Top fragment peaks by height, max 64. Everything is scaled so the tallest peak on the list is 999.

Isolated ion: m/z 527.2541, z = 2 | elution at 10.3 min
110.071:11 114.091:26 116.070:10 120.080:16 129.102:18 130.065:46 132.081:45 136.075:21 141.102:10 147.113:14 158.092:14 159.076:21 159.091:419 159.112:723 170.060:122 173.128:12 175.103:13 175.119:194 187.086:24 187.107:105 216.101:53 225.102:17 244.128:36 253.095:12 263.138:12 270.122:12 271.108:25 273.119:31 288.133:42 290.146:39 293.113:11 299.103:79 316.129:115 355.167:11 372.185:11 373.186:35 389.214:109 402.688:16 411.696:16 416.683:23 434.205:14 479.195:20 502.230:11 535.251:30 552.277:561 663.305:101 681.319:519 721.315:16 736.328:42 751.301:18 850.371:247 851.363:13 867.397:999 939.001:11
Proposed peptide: SVWEYVDR
Probability correct: 0.99
Mods: none
Calculated monoisotopic mass: 1052.4927 Da
Backbone bonds with an ion: 6 of 7
Neutral mass: 1052.494 Da
Fragment matches:
ion	m/z
y1	175.119
y2	290.146
y3	389.214
y4	552.277
y5	681.319
y6	867.397
y6++	434.205
b2	187.107
b3	373.186
b4	502.230
y1-NH3	158.092
y2-NH3	273.119
y3-NH3	372.185
y4-NH3	535.251
y5-H2O	663.305
y6-NH3	850.371
a2	159.112
internal YV	263.138
internal WE-CO	288.133
internal EY	293.113
internal WE	316.129
internal WEY	479.195
Y immonium	136.075
W immonium	159.091

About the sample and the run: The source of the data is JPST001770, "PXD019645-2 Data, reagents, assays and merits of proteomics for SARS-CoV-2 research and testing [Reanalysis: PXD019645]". Digested with trypsin. Tandem mass spectra were obtained on Orbitrap Fusion Lumos.